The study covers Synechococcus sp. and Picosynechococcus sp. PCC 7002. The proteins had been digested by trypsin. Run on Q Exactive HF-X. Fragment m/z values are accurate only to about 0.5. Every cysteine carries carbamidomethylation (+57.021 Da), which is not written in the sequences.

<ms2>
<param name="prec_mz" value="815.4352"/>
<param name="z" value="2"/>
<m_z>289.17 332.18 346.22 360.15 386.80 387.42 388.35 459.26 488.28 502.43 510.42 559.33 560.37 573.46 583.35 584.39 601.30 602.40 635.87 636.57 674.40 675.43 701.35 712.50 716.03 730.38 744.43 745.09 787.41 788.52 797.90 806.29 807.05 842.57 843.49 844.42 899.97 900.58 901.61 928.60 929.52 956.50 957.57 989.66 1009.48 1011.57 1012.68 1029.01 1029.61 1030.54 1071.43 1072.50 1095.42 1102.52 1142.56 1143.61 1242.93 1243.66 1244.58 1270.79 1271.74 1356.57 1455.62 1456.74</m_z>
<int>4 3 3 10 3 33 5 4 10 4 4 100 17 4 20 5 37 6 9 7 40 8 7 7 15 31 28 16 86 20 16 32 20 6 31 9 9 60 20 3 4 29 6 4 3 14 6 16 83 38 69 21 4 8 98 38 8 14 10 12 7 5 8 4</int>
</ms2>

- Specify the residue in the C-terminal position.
  Arginine, written R.

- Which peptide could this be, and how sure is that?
  1) AAGCKLEILDGDIVR, probability 99%

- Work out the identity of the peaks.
  a4 332.18, b4 360.15, y3 387.42, y3 isotope 388.35, b5 488.28, y4 502.43, y5 559.33, y5 isotope 560.37, a6 573.46, b6-H2O 583.35, b6 601.30, b6 isotope 602.40, y11++ 635.87, y6 674.40, y6 isotope 675.43, b7-H2O 712.50, y12++ 716.03, b7 730.38, y13++ 744.43, y7 787.41, y7 isotope 788.52, p-H2O++ 806.29, b8 843.49, b8 isotope 844.42, y8 900.58, y8 isotope 901.61, a9 928.60, b9 956.50, b9 isotope 957.57, y9-H2O 1011.57, y9-H2O isotope 1012.68, y9 1029.61, y9 isotope 1030.54, b10 1071.43, b10 isotope 1072.50, y10 1142.56, y10 isotope 1143.61, b12 1243.66, b12 isotope 1244.58, y11 1270.79, y11 isotope 1271.74, b13 1356.57, b14 1455.62, b14 isotope 1456.74